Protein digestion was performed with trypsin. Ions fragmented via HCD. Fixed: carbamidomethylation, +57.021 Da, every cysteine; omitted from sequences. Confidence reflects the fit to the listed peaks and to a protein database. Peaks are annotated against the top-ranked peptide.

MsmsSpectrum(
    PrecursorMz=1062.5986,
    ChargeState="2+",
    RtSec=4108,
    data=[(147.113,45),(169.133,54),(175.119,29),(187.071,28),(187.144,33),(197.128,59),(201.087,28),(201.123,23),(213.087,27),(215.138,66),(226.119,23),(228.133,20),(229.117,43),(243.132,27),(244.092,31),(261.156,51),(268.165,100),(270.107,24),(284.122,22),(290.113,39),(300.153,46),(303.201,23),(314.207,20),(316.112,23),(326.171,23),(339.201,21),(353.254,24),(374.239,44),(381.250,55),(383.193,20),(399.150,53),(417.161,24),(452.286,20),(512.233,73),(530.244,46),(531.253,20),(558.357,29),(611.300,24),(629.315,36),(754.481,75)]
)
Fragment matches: [(147.113, "y1"), (261.156, "y2"), (374.239, "y3"), (558.357, "y5"), (754.481, "y7"), (229.117, "b2"), (300.153, "b3"), (530.244, "b5"), (512.233, "b5-H2O"), (201.123, "a2"), (268.165, "int APV"), (314.207, "int TLV"), (316.112, "int DAE"), (339.201, "int APVA"), (381.250, "int LAPV"), (417.161, "int DAET")]
Peptide matches:
1) IDAETLVVSEELAPVAILNK	highly likely
2) IDAETVLVSEELAPVAILNK	less likely
The order of two neighbouring residues is in doubt.
PTMs: none; Elemental formula: C95H162N22O32; Explained intensity: 49%; Cleavages seen: 8 of 19; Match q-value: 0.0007; Order not shown by the fragments: I1-D2, E4-T5, L6-A13, P14-V15, A16-I17